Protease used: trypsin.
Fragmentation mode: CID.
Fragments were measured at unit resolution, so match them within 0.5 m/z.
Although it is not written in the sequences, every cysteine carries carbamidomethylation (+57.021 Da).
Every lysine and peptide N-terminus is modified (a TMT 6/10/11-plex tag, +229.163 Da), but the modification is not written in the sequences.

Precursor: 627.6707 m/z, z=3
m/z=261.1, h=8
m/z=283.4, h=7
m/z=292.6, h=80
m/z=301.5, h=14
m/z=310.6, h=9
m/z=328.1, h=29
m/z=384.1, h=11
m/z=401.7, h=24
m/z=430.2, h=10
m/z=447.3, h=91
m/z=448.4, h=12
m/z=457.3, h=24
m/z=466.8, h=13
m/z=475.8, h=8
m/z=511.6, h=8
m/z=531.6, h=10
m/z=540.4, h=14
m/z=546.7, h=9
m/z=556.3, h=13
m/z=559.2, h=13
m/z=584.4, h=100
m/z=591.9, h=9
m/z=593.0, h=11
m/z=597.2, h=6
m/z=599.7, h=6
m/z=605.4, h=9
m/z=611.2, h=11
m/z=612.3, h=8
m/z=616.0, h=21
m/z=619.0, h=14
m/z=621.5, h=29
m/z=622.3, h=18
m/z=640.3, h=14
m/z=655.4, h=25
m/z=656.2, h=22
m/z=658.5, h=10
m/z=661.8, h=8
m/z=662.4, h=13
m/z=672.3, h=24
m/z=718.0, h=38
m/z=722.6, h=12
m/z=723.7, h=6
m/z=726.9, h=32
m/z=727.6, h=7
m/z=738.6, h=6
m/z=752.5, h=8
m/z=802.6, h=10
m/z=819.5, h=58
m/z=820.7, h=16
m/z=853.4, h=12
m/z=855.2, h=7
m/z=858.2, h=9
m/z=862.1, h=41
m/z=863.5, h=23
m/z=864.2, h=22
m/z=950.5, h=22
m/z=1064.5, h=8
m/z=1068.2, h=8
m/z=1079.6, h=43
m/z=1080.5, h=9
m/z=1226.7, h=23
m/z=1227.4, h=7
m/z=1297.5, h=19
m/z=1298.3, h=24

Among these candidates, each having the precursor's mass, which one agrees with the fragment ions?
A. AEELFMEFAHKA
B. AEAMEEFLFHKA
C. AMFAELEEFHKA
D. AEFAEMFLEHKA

It is A, AEELFMEFAHKA.

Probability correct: 0.99
Identified fragments: y_3²⁺ 292.6, b_2 430.2, y_2 447.3, y_2 iso1 448.4, y_6²⁺ or b_6-H2O²⁺ 466.8, b_6²⁺ 475.8, b_7²⁺ 540.4, b_3 559.2, y_3 584.4, y_8²⁺ 605.4, b_9-H2O²⁺ 640.3, y_4 655.4, y_9²⁺ 661.8, b_4 672.3, b_10²⁺ 718.0, y_5 802.6, b_5 819.5, b_5 iso1 820.7, b_6 950.5, b_7 1079.6, b_7 iso1 1080.5, b_8 1226.7, b_9 1297.5